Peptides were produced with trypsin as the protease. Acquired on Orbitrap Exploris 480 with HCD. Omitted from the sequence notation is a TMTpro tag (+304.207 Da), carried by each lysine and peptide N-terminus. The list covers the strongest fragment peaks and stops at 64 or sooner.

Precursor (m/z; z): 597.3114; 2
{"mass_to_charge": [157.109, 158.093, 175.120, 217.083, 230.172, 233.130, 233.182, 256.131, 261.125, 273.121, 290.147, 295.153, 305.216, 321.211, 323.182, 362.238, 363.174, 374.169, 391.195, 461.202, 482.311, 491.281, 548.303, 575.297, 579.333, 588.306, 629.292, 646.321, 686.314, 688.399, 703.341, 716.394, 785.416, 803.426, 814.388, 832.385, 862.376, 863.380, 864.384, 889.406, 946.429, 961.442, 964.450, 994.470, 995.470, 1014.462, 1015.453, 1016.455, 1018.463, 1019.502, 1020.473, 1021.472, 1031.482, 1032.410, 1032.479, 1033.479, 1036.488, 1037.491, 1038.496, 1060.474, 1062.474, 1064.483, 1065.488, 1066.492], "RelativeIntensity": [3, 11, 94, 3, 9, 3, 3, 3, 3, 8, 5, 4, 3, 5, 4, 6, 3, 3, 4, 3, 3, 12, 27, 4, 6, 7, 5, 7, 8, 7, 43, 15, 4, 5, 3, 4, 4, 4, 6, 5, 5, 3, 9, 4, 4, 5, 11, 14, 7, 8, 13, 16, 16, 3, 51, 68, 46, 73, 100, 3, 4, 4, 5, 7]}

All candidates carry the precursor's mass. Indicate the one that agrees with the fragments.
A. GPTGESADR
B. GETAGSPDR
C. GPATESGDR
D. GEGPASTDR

D

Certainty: confident, 99%
What each peak is: 157.109 is y(1)-H2O | 158.093 is y(1)-NH3 | 175.120 is y(1) | 256.131 is internal PAS | 273.121 is y(2)-NH3 | 290.147 is y(2) | 305.216 is whole tag | 362.238 is b(1) | 374.169 is y(3)-NH3 | 391.195 is y(3) | 461.202 is y(4)-NH3 | 491.281 is b(2) | 548.303 is b(3) | 588.306 is precursor-H2O++ | 629.292 is y(6)-NH3 | 646.321 is y(6) | 686.314 is y(7)-NH3 | 688.399 is a(5) | 703.341 is y(7) | 716.394 is b(5) | 785.416 is b(6)-H2O | 803.426 is b(6) | 832.385 is y(8) | 1019.502 is b(8)